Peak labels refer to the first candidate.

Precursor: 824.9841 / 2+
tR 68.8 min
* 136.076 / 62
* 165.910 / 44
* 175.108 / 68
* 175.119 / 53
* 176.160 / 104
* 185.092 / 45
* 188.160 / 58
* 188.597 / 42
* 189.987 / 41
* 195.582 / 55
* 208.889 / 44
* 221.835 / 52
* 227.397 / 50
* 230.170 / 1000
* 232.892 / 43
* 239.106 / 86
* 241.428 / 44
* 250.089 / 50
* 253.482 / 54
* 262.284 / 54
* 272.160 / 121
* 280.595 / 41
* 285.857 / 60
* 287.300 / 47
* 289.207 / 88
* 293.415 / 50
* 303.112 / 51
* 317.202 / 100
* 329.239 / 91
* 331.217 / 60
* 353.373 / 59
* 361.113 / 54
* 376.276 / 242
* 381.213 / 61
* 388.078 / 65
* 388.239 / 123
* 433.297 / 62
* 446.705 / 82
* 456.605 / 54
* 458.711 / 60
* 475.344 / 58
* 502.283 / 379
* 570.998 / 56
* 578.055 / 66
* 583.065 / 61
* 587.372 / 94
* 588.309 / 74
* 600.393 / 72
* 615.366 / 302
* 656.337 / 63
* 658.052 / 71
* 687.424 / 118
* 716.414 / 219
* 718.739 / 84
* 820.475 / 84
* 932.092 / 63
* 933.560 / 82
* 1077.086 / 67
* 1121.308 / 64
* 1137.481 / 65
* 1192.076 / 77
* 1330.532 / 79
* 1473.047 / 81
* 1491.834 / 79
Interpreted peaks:
376.276 → y1
433.297 → y2
820.475 → y6
933.560 → y7
317.202 → b1
388.239 → b2
502.283 → b3
615.366 → b4
716.414 → b5
289.207 → a1
587.372 → a4
230.170 → intact tag
Match: [TMT6plex]-SANITISNSVGK[TMT6plex]
Reliability: 99%
Mods: a TMT 6/10/11-plex tag on the N-terminus and a TMT 6/10/11-plex tag on K12
Molecular formula: C65[13C]8H127N17[15N]2O23
Error: -1.5 ppm
Intensity explained: 46%
Order not shown by the fragments: S7-V10

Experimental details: The proteins had been digested by trypsin. For these measurements the instrument was Q Exactive and fragmentation was done by HCD.